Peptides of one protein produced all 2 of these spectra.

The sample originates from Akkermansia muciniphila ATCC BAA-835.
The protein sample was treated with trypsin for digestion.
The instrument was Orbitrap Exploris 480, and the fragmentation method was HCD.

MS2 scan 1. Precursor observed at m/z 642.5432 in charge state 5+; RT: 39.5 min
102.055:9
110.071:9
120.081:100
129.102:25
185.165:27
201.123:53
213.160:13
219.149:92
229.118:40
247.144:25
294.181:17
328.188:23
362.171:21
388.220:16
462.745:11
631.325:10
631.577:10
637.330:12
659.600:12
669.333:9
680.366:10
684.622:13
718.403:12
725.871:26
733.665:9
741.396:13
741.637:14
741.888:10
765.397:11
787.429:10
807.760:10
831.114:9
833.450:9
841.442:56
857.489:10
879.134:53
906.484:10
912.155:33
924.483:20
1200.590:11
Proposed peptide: FVDLVITQAIKEKASDIHFEPFEKEFK [0.99]
Interpreted peaks:
| m/z | ion |
|---|---|
| 102.055 | immonium E |
| 110.071 | immonium H |
| 120.081 | immonium F |
| 129.102 | y1-H2O |
| 185.165 | internal LV-CO |
| 201.123 | internal DL-CO |
| 213.160 | internal LV |
| 219.149 | a2 |
| 229.118 | internal DL |
| 247.144 | b2 |
| 294.181 | y2 |
| 328.188 | internal VDL |
| 362.171 | b3 |
| 462.745 | y7++ |
| 669.333 | y10++ |
| 680.366 | y5 |
| 725.871 | y11++ |
| 741.396 | y18+++ |
| 807.760 | y20+++ |
| 841.442 | y21+++ |
| 879.134 | y22+++ |
| 906.484 | y7-H2O |
| 912.155 | y23+++ |
| 924.483 | y7 |
| 1200.590 | y9 |

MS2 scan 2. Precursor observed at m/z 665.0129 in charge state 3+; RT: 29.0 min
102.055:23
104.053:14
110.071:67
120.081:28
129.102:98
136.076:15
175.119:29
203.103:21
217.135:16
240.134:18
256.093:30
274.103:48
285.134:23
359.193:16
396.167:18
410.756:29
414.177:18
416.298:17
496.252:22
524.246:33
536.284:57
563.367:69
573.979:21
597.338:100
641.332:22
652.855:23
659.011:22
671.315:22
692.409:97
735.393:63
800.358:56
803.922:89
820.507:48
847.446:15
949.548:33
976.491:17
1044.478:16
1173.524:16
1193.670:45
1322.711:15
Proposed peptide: ASDIHFEPFEKEFKIR [0.99]
Interpreted peaks:
| m/z | ion |
|---|---|
| 102.055 | immonium E |
| 110.071 | immonium H |
| 120.081 | immonium F |
| 175.119 | y1 |
| 256.093 | b3-H2O |
| 274.103 | b3 |
| 285.134 | internal HF |
| 396.167 | internal HFE-H2O |
| 410.756 | y6++ |
| 414.177 | internal HFE |
| 416.298 | y3 |
| 496.252 | a5 |
| 524.246 | b5 |
| 563.367 | y4 |
| 573.979 | y13+++ |
| 597.338 | y9++ |
| 641.332 | y15+++ |
| 652.855 | y10-H2O++ |
| 659.011 | p-H2O+++ |
| 671.315 | b6 |
| 692.409 | y5 |
| 735.393 | y11++ |
| 800.358 | b7 |
| 803.922 | y12++ |
| 820.507 | y6 |
| 949.548 | y7 |
| 1044.478 | b9 |
| 1173.524 | b10 |
| 1193.670 | y9 |
| 1322.711 | y10 |

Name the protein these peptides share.
Type II secretion system protein E (Amuc_1585, B2ULL8).

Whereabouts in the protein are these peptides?
FVDLVITQAIKEKASDIHFEPFEKEFK (175-201), ASDIHFEPFEKEFKIR (188-203).

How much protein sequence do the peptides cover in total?
5%, that is 29 of 552 residues.